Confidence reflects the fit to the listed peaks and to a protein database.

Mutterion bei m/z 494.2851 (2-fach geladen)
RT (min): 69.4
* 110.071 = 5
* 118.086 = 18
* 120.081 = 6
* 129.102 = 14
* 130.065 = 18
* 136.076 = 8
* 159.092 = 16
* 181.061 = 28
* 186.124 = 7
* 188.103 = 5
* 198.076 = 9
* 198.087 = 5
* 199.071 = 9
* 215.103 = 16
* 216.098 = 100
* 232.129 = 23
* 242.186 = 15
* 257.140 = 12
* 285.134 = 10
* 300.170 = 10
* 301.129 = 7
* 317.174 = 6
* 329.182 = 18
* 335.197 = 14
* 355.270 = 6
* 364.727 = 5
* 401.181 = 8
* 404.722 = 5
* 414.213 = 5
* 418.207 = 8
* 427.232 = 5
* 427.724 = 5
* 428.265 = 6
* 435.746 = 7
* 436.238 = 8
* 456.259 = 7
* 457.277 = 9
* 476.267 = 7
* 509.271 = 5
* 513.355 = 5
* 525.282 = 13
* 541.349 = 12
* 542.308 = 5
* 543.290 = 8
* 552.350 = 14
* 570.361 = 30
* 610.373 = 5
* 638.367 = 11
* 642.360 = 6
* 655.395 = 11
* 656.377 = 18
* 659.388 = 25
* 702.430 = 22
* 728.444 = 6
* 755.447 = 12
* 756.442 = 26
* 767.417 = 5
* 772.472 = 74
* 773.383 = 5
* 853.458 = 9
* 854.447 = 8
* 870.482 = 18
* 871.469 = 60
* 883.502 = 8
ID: SQLKLWNV, 99%
Elemental formula: C46H74N12O12
Theoretical neutral mass: 986.5549 Da
Precursor mass error: +0.7 ppm
Share of listed intensity explained: 61%
Cleavages seen: 6 of 7
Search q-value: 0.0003
Protein: E3 ubiquitin-protein ligase COP1 (COP1, Q8NHY2)
Location: 620-627
Order not fixed by the main ion series: S1-Q2
Fragment ions: 118.086: y1, 232.129: y2, 418.207: y3, 659.388: y5, 772.472: y6, 216.098: b2, 329.182: b3, 457.277: b4, 570.361: b5, 756.442: b6, 870.482: b7, 435.746: b7++, 215.103: y2-NH3, 401.181: y3-NH3, 642.360: y5-NH3, 755.447: y6-NH3, 883.502: y7-NH3, 198.087: b2-H2O, 199.071: b2-NH3, 552.350: b5-H2O, 853.458: b7-NH3, 427.232: b7-NH3++, 188.103: a2, 728.444: a6, 242.186: int LK, 300.170: int LW, 301.129: int WN, 355.270: int LKL, 414.213: int LWN, 428.265: int KLW, 541.349: int LKLW, 542.308: int KLWN, 159.092: W immonium

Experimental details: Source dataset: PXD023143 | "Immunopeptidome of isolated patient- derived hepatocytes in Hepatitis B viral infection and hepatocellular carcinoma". Taxon: Homo sapiens. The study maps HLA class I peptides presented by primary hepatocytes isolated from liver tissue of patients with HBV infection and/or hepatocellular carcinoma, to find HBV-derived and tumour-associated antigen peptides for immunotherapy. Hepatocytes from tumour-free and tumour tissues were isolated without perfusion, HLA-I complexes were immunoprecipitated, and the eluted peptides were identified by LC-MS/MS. Keep in mind that nobody digested this sample with a protease before measuring it. Tandem mass spectra were obtained on Orbitrap Fusion Lumos by means of HCD fragmentation.